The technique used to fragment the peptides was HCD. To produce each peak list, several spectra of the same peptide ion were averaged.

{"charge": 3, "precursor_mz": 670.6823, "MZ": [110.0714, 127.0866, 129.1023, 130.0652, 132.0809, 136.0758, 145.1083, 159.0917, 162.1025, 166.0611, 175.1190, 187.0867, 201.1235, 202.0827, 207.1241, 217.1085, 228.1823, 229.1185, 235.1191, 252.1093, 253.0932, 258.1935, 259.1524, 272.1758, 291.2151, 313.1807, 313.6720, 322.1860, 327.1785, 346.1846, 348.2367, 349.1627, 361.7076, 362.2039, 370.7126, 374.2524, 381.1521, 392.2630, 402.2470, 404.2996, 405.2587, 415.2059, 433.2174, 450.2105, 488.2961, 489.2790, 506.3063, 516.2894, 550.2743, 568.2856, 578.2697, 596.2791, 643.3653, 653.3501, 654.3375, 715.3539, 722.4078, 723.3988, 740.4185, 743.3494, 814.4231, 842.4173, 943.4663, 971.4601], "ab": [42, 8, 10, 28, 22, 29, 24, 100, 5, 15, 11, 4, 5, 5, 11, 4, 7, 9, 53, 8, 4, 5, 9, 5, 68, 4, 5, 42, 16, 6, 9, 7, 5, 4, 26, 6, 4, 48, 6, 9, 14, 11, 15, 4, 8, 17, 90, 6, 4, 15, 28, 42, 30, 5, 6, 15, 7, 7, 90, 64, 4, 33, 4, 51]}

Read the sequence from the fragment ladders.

A neutral mass of 2009.025 Da follows from the precursor at m/z 670.6823 with charge 3+.

y series, C-terminal end first, starting from the mass of water plus a proton (19.018):
y1 291.2151: +272.1973 = K(+144.10)
y2 392.2630: +101.0479 = T
y3 506.3063: +114.0433 = N
y4 643.3653: +137.0590 = H
y5 740.4185: +97.0532 = P
Gap between the last y ion and the whole peptide (MH+): 1269.61 = a gap, not read here

With a proton (1.007) as the starting point, the b ladder from the N-terminus reads:
b1 259.1524: +258.1451 = N with the terminal +144.10
b2 346.1846: +87.0322 = S
b3 433.2174: +87.0328 = S
b4 596.2791: +163.0617 = Y
b5 743.3494: +147.0703 = F
b6 842.4173: +99.0679 = V
b7 971.4601: +129.0428 = E

Across the two ladders, b 971.4601 to the complement of y 740.4185: 299.16 = a gap, perhaps L/I + W

Reading, N- to C-terminus: [+144.1021]-NSSYFVE(299.16 Da)PHNTK[+144.1021] (unresolved stretches are given as masses).

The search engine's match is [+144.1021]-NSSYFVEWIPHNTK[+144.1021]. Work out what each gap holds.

WI weighs 299.163, for the gap of 299.16.
Peptide mass: 2009.025 Da (calculated).

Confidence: 99%
Peak annotations: 110.0714 (immonium H); 136.0758 (immonium Y); 145.1083 (tag ion); 159.0917 (immonium W); 201.1235 (internal VE-CO); 207.1241 (internal PH-CO); 229.1185 (internal VE); 235.1191 (internal PH); 252.1093 (internal HN); 259.1524 (b1); 291.2151 (y1); 313.1807 (y4-H2O^2); 313.6720 (y4-NH3^2); 322.1860 (y4^2); 346.1846 (b2); 349.1627 (internal PHN); 361.7076 (y5-H2O^2); 362.2039 (y5-H2O^2 isotope); 370.7126 (y5^2); 374.2524 (y2-H2O); 392.2630 (y2); 415.2059 (b3-H2O); 433.2174 (b3); 450.2105 (internal PHNT); 488.2961 (y3-H2O); 489.2790 (y3-NH3); 506.3063 (y3); 568.2856 (a4); 578.2697 (b4-H2O); 596.2791 (b4); 643.3653 (y4); 715.3539 (a5); 722.4078 (y5-H2O); 740.4185 (y5); 743.3494 (b5); 814.4231 (a6); 842.4173 (b6); 943.4663 (a7); 971.4601 (b7)